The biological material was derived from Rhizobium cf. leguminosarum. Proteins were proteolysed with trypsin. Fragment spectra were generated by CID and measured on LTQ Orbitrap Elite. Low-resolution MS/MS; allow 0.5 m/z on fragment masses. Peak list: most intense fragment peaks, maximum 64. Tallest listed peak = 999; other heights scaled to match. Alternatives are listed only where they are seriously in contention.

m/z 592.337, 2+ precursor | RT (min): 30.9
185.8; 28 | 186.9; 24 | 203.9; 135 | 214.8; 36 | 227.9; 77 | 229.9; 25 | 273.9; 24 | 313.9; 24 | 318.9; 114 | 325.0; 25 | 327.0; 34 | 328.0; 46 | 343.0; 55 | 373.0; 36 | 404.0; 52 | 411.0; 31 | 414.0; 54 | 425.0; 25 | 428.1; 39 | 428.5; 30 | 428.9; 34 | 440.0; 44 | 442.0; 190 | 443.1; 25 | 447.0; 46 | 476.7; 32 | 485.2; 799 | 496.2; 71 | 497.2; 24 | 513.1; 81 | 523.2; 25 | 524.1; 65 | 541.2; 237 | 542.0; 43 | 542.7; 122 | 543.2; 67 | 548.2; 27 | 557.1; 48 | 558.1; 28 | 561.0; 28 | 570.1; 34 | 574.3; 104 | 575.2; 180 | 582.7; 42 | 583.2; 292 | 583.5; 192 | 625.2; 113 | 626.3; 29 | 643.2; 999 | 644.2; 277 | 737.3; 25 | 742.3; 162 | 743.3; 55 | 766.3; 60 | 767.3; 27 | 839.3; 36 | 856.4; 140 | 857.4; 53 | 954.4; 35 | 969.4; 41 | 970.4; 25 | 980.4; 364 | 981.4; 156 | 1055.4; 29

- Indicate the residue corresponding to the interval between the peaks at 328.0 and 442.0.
  The spacing comes out at 114.0. That corresponds to asparagine (N), residue mass 114.0.

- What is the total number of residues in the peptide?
  Residues: 11.

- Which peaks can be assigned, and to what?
  - 203.9: y2
- 318.9: y3
- 328.0: b3
- 414.0: a4
- 425.0: b4-17
- 442.0: b4
- 443.1: b4 iso1
- 447.0: y4
- 485.2: y9^2
- 513.1: a5
- 523.2: b5-18
- 524.1: b5-17
- 541.2: b5
- 542.0: b5 iso1
- 542.7: y10^2
- 583.2: prec-18^2
- 625.2: y6-18
- 643.2: y6
- 644.2: y6 iso1
- 737.3: b7
- 742.3: y7
- 743.3: y7 iso1
- 839.3: y8-17
- 856.4: y8
- 857.4: y8 iso1
- 969.4: y9
- 970.4: y9 iso1
- 980.4: b9
- 981.4: b9 iso1

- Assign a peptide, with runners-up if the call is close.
  VDLNVPVKDGK
Assignment confidence: high
Also possible: n/a

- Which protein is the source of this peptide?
  Phosphoglycerate kinase (pgk, B5ZPA0, Rhizobium leguminosarum), residues 22 to 32 (shared; other genes: 1).

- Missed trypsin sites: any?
  1: after K8.

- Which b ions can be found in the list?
  b3, b4, b5, b7 and b9.

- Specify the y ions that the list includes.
  y2, y3, y4, y6, y7, y8, y9 and y10.